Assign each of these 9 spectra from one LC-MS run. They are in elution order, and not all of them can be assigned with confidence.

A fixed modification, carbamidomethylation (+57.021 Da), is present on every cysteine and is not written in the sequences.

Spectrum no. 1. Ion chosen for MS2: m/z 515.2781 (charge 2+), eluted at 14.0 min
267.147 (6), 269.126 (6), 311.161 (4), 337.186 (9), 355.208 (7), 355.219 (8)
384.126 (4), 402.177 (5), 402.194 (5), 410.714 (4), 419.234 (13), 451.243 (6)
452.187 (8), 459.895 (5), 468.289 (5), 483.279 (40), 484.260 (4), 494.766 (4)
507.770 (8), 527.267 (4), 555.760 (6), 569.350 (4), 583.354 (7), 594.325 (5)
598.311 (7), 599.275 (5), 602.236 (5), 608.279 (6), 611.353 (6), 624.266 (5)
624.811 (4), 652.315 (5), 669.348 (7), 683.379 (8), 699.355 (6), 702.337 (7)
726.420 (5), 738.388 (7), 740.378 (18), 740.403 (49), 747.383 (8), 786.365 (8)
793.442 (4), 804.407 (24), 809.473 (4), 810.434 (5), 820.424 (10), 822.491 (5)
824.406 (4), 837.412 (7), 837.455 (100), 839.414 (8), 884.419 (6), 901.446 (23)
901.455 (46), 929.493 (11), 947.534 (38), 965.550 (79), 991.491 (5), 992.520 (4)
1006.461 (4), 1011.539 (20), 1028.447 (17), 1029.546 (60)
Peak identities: 355.208: y3-CH4SO; 402.177: y3-NH3; 468.289: y4-CH4SO; 483.279: prec-CH4SO²⁺; 583.354: a6; 594.325: b6-NH3; 611.353: b6; 683.379: y6-CH4SO; 740.403: y7-CH4SO; 747.383: y6; 804.407: y7; 837.412: b8-H2O; 837.455: y8-CH4SO; 884.419: y8-NH3; 901.455: y8; 1029.546: prec
Peptide: KPGNTLPM[Oxidation]R - 0.75

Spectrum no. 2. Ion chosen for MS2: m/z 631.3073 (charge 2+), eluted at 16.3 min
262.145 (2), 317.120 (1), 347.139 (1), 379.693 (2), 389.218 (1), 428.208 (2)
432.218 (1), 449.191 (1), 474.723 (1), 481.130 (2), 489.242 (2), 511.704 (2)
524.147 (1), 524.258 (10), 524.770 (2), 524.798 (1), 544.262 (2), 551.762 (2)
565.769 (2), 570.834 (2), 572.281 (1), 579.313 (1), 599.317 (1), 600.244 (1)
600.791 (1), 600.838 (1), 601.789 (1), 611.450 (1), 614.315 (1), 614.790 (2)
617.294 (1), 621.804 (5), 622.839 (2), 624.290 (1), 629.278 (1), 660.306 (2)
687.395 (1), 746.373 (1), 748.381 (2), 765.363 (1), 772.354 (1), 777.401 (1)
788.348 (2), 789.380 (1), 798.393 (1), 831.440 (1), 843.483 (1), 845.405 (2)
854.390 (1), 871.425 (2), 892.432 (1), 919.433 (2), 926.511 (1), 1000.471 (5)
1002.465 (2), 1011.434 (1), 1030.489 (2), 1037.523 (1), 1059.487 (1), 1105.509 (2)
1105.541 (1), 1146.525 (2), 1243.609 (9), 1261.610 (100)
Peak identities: 379.693: y6-NH3²⁺; 524.258: y9²⁺; 544.262: b10²⁺; 772.354: b7; 845.405: y7-NH3; 854.390: b8-NH3; 871.425: b8; 1000.471: b9; 1030.489: y9-NH3; 1261.610: prec
Peptide: VDNASREVESR - 0.80

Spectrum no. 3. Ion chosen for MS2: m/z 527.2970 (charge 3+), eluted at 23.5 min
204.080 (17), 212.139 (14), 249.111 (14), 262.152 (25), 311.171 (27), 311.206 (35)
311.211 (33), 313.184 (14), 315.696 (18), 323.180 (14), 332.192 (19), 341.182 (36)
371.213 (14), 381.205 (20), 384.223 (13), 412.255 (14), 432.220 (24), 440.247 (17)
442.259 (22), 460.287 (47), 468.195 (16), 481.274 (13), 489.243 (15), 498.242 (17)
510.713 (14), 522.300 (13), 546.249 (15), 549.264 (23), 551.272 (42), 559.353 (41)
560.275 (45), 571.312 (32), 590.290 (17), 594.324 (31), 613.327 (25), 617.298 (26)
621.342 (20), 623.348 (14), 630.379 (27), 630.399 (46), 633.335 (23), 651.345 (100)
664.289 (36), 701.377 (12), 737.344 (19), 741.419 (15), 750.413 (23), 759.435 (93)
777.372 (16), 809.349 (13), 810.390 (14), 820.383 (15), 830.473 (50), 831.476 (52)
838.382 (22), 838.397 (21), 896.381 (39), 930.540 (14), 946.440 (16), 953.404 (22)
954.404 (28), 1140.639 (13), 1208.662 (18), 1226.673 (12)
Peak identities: 212.139: a3; 311.171: int PNV; 315.696: y6²⁺; 332.192: y3; 341.182: int GT[Dehydrated]VT; 371.213: y7-H2O²⁺; 412.255: a5; 440.247: b5; 460.287: y4; 522.300: y10²⁺; 559.353: y5; 621.342: y12²⁺; 623.348: a7; 630.399: y6; 633.335: b7-H2O; 651.345: b7; 741.419: y7-H2O; 750.413: b8; 759.435: y7; 830.473: y8; 831.476: y8+i; 1140.639: y11
Peptide: VGT[Dehydrated]VTPNVAEAVKNAK - 0.80; VGTVT[Dehydrated]PNVAEAVKNAK - 0.05

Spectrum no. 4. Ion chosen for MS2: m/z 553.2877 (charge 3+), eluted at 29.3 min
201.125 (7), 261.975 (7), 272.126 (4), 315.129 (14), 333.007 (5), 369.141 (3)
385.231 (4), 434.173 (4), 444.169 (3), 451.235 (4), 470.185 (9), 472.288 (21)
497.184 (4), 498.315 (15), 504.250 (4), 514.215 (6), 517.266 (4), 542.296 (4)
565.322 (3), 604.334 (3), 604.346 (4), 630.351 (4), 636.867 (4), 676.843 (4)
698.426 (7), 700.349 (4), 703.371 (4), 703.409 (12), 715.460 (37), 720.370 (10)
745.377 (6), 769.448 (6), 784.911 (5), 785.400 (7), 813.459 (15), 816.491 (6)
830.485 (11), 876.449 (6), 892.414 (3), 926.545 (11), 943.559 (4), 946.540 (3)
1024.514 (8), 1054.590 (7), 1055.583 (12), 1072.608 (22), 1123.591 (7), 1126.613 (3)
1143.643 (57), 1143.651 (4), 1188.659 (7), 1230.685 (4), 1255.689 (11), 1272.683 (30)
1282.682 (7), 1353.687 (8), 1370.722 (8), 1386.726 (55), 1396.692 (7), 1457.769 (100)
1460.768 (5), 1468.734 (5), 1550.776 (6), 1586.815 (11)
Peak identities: 201.125: int SI; 272.126: b3; 315.129: int EAN; 369.141: b4-NH3; 385.231: y3-NH3; 444.169: int EANE; 472.288: y8²⁺; 498.315: y4-NH3; 698.426: y6-NH3; 715.460: y6; 784.911: y14-H2O²⁺; 785.400: y14-NH3²⁺; 813.459: y7-NH3; 830.485: y7; 926.545: y8-NH3; 943.559: y8; 1054.590: y9-H2O; 1055.583: y9-NH3; 1072.608: y9; 1126.613: y10-NH3; 1143.651: y10; 1272.683: y11; 1386.726: y12; 1457.769: y13; 1586.815: y14
Peptide: AEANEAELDSILARR - 0.99

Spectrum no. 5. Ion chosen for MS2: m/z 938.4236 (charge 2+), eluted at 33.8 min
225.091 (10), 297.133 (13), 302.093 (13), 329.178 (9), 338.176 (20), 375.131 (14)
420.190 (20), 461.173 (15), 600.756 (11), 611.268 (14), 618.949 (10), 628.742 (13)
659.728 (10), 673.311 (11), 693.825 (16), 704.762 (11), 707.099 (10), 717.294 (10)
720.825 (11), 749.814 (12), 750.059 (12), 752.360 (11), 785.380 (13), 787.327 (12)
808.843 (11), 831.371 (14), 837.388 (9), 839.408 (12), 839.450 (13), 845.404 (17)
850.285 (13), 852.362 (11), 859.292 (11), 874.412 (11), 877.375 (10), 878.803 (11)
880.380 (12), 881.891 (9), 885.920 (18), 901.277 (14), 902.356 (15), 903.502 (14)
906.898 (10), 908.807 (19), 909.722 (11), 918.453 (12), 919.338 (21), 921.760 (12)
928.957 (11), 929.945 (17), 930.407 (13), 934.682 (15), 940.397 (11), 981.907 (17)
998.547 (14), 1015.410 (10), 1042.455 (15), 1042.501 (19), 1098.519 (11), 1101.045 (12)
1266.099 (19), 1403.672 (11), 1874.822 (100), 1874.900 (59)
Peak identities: 375.131: b4; 420.190: y3; 785.380: b15²⁺; 845.404: y15²⁺; 919.338: b9
Peptide: DAGMVNSDEPAKQLLCQ - 0.45

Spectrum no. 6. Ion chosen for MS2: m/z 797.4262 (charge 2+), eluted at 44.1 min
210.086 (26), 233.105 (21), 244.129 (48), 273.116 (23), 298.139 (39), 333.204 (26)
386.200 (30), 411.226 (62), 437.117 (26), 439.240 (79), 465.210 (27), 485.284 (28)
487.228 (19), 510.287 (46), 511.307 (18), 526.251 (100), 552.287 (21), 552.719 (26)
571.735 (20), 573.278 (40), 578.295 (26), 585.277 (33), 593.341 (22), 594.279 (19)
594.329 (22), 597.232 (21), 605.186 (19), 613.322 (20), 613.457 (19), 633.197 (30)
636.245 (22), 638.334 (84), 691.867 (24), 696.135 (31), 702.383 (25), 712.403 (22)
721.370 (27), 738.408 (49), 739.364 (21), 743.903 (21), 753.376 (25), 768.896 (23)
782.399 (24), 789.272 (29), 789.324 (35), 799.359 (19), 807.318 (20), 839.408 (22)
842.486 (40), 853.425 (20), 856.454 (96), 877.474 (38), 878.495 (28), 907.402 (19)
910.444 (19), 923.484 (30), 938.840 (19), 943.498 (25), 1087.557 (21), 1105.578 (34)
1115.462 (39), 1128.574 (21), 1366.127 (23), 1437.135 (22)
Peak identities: no assignments
Peptide: no reliable match

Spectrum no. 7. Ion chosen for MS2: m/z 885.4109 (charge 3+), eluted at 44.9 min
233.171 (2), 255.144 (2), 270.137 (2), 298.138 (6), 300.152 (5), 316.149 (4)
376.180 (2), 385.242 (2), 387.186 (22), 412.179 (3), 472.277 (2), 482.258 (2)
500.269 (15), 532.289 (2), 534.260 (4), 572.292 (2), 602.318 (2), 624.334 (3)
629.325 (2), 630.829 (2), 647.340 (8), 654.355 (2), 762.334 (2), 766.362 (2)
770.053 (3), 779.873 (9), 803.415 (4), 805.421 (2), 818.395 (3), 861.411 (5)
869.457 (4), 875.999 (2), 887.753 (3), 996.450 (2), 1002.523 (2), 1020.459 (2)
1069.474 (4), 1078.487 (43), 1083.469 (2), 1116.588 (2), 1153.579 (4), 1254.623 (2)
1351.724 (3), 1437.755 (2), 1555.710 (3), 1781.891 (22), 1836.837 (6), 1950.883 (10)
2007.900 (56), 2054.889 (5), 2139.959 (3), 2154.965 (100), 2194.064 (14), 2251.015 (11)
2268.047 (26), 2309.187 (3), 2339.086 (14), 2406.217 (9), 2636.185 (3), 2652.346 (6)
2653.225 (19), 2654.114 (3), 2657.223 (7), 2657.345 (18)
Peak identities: 255.144: y2; 298.138: b3-H2O; 316.149: b3; 385.242: int SLAI; 387.186: b4; 472.277: a5; 482.258: b5-H2O; 500.269: b5; 629.325: b6-H2O; 647.340: b6; 779.873: y14²⁺; 818.395: b8; 861.411: y15²⁺; 996.450: b19-NH3²⁺; 1069.474: y19-NH3²⁺; 1078.487: b10-H2O; 1836.837: y16; 1950.883: y17; 2007.900: y18; 2154.965: y19; 2251.015: y20-NH3; 2268.047: y20; 2339.086: y21
Peptide: DSLAIFGNDYPTEDGTGVRDYIHV - 0.90

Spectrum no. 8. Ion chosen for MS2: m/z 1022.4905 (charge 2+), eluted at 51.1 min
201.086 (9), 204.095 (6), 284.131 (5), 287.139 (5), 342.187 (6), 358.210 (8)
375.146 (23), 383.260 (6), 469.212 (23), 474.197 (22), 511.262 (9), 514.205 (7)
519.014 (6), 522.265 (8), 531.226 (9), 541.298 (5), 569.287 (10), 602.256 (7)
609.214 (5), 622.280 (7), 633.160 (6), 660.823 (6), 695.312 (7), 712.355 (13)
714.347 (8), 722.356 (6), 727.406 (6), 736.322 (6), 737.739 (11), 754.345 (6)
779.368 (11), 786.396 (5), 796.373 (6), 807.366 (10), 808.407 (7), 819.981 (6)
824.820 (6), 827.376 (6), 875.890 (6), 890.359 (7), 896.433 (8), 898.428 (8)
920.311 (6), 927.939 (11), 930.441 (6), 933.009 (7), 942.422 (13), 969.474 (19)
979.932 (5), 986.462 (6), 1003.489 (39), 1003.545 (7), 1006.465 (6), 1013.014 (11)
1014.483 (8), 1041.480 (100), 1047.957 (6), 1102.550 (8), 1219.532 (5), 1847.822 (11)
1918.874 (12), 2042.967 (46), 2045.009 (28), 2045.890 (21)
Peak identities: 474.197: b4; 511.262: int PWQV; 514.205: b5-NH3; 531.226: b5; 622.280: y6; 736.322: y7; 807.366: y8; 942.422: b8; 986.462: y10-NH3; 1003.489: y10; 1041.480: b9; 1102.550: y11
Peptide: DQMVGPWQVPVANCAVTTA - 0.90

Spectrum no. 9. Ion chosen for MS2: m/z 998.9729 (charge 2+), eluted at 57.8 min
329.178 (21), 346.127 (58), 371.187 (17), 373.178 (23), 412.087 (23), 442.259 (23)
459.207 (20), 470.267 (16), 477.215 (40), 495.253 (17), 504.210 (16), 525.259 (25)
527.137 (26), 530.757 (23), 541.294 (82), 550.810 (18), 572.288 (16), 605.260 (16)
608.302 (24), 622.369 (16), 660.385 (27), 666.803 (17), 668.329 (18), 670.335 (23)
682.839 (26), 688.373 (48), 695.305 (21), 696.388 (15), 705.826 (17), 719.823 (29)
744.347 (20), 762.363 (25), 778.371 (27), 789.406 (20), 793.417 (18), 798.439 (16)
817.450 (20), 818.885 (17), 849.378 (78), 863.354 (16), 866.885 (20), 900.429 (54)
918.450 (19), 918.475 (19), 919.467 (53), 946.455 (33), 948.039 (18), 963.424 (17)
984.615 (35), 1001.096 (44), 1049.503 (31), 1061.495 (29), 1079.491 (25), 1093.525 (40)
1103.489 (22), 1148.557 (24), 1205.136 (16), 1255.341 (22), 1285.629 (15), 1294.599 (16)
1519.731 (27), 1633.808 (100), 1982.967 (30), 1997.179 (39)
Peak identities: 346.127: y3-H2O; 459.207: y4-H2O; 470.267: b5; 477.215: y4; 541.294: b6; 572.288: y5-H2O; 688.373: b7; 849.378: y8; 900.429: b9-H2O; 918.450: b9; 1049.503: b10; 1061.495: y10-H2O; 1079.491: y10; 1148.557: b11; 1633.808: b16
Peptide: AGVELAFETMVDSGIIEES - 0.90

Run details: Organisms in this study: Saccharomyces cerevisiae and Escherichia coli str. K-12 substr. W3110. Conditions of this sample: extract: newly synthesised protein eluate (amino acid-blocked streptavidin beads). The protease used was trypsin. The peptides were measured on Bruker Daltonics timsTOF series.